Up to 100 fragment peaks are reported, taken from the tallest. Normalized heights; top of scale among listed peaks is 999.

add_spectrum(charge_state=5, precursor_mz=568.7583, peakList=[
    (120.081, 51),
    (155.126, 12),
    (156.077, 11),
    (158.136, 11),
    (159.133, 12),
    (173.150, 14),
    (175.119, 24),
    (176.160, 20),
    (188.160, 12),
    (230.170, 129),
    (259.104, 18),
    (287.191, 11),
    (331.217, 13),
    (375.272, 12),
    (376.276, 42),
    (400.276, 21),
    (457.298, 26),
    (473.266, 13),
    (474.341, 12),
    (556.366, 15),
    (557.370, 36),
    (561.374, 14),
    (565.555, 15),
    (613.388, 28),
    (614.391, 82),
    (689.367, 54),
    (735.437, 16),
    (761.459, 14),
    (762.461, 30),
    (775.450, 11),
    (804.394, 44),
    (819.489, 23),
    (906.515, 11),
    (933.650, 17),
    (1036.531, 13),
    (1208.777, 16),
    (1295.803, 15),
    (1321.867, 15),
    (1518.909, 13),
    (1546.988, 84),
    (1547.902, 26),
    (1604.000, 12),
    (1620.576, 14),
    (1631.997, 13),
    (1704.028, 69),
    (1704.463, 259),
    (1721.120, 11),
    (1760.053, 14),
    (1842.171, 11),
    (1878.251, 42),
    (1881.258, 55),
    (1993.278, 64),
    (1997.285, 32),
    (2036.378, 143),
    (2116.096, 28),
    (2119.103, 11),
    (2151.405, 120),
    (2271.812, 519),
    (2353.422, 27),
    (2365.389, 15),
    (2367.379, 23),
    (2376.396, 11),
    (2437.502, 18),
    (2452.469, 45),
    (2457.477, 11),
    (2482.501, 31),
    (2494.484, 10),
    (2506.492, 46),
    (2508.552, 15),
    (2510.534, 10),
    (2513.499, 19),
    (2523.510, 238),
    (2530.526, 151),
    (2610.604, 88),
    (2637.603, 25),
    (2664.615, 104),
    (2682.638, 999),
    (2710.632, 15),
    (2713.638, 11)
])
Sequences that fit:
1. (tmt)-TATADDK(tmt)K(tmt)LQFSLK(tmt)K(tmt) (90%)
Mods: a TMT 6/10/11-plex tag on the N-terminus, a TMT 6/10/11-plex tag on K7, a TMT 6/10/11-plex tag on K8, a TMT 6/10/11-plex tag on K14 and a TMT 6/10/11-plex tag on K15; Theoretical neutral mass: 2838.7557 Da; Mass error: -0.2 ppm; Matched intensity: 16%; Cleavages seen: 8 of 14; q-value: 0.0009; Source protein: Transcription factor BTF3 (BTF3, P20290); Order not shown by the fragments: A2-D5, S12-K14
Peak labels: 376.276 y1 | 933.650 y4 | 1208.777 y6 | 1321.867 y7 | 2036.378 y9 | 2151.405 y10 | 331.217 b1 | 689.367 b5 | 804.394 b6 | 1518.909 b8 | 1631.997 b9 | 1760.053 b10 | 1604.000 a9 | 120.081 imm(F) | 230.170 whole tag

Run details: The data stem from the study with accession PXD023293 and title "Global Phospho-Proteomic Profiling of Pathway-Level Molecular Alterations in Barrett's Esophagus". Source organism: Homo sapiens. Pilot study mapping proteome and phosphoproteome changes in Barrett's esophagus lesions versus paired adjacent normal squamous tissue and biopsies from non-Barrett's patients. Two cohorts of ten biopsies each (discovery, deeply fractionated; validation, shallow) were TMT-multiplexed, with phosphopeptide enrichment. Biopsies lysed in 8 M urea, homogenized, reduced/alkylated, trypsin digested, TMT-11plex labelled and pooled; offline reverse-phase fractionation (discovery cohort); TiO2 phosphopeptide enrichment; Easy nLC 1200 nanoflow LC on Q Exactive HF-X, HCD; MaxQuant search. The peptides result from digestion with trypsin. Spectra were acquired on Q Exactive HF-X. The peak lists were processed by MaxQuant, which moves fragments of known charge to their 1+ m/z.